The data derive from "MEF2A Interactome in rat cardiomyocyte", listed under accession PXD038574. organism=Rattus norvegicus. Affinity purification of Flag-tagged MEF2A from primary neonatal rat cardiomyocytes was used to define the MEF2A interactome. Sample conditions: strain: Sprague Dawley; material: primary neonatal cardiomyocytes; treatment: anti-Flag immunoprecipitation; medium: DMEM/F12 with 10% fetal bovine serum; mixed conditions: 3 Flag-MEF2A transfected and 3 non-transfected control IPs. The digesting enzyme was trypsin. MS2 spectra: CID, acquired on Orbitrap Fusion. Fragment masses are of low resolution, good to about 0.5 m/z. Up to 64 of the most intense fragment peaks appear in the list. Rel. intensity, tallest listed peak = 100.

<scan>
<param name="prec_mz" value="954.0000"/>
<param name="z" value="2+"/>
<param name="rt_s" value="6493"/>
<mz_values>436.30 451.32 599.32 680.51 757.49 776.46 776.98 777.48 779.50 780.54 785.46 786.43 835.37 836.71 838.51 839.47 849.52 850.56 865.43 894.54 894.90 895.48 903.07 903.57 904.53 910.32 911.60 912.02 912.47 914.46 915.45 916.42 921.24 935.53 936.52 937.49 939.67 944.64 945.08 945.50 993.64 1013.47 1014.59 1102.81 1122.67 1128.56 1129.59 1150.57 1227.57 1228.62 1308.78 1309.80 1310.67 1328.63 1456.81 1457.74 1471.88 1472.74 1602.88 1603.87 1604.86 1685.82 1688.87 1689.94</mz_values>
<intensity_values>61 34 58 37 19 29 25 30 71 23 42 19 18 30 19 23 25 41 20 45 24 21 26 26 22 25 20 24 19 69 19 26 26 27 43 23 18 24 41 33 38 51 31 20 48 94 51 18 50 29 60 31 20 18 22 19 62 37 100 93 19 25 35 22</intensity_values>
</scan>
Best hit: [iTRAQ8plex]-MYWEVDVTQK[iTRAQ8plex], near certain
Modified residues: an iTRAQ 8-plex tag on the N-terminus and an iTRAQ 8-plex tag on K10; Error: -13.9 ppm; Bond coverage: 9 of 9; From protein: E3 ubiquitin-protein ligase TRIM21 (Trim21, D4ACF2); Organism: Rattus norvegicus; Observed mass: 1905.985 Da; Stretches of unproven order: none
Fragment ions: {"b1": 436.30, "y1": 451.32, "b2": 599.32, "y3": 680.51, "a3": 757.49, "y4": 779.50, "y4 iso1": 780.54, "b3": 785.46, "b3 iso1": 786.43, "y5": 894.54, "b4": 914.46, "b4 iso1": 915.45, "parent-H2O^2+": 945.08, "y6": 993.64, "b5": 1013.47, "b5 iso1": 1014.59, "y7": 1122.67, "b6": 1128.56, "b6 iso1": 1129.59, "b7": 1227.57, "b7 iso1": 1228.62, "y8": 1308.78, "y8 iso1": 1309.80, "b8": 1328.63, "b9": 1456.81, "b9 iso1": 1457.74, "y9": 1471.88, "y9 iso1": 1472.74}